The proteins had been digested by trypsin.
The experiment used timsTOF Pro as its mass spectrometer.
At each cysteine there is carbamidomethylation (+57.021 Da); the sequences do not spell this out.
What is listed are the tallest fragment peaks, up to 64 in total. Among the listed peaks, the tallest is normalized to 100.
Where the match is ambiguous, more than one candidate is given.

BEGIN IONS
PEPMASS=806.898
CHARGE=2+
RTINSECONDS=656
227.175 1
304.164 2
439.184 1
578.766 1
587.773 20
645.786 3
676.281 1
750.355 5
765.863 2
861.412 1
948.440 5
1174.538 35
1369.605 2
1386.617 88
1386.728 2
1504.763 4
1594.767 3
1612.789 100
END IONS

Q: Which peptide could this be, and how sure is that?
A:
1. ILPDPESGKNEEER, near certain

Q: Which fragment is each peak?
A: p at 1612.789; y12 at 1386.617; y10 at 1174.538; y10^2 at 587.773; y8 at 948.440; y13^2 at 750.355; y2 at 304.164; b2 at 227.175; PDPE internal at 439.184; y7 at 861.412; y10-18^2 at 578.766

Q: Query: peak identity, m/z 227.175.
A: m/z 227.175: b2, the first 2 residues (IL), charge 1+.

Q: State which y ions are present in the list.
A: y2, y7, y8, y10, y12 and y13.

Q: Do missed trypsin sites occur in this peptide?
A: Total missed: 1 (after K9).